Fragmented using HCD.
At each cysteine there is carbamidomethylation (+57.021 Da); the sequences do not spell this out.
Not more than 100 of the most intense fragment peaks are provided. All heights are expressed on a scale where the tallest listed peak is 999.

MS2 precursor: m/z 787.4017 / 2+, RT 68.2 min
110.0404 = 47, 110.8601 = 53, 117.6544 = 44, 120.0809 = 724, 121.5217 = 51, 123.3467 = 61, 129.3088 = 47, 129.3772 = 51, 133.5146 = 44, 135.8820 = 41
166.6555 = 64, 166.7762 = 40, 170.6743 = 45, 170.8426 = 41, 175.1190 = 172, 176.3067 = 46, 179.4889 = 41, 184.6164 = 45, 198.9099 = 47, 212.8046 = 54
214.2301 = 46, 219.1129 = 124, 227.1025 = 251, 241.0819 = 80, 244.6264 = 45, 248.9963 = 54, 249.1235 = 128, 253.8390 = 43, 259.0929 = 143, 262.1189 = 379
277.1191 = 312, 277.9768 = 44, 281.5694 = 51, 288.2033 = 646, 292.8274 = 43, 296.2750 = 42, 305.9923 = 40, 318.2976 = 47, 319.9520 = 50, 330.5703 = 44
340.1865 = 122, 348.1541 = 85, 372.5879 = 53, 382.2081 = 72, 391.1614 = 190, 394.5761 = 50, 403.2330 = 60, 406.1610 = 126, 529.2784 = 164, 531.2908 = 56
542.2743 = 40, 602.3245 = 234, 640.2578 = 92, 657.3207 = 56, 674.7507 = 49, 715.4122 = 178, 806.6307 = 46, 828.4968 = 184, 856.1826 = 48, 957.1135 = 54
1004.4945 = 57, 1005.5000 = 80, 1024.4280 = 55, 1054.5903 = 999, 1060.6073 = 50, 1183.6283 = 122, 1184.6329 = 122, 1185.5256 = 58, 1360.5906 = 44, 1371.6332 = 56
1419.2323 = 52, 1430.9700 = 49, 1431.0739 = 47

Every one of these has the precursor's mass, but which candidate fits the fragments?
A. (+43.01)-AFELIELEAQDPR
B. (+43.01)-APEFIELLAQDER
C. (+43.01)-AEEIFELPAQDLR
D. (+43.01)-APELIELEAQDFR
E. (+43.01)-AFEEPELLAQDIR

Best fit: E
b and y ions with a match: 4 for A, 1 for B, 5 for C, 1 for D and 11 for E.

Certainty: confident
Assigned peaks: 175.1190 is y1 +R | 288.2033 is y2 +I | 403.2330 is y3 +D | 531.2908 is y4 +Q | 602.3245 is y5 +A | 715.4122 is y6 +L | 828.4968 is y7 +L | 1054.5903 is y9 +PE | 1183.6283 is y10 +E | 262.1189 is b2 +(+43.01)-AF | 391.1614 is b3 +E | 227.1025 is int. EP | 241.0819 is int. EE-H2O | 249.1235 is int. FE-CO | 259.0929 is int. EE | 277.1191 is int. FE | 340.1865 is int. PEL | 406.1610 is int. FEE | 120.0809 is imm(F) | 1184.6329 is y10 iso1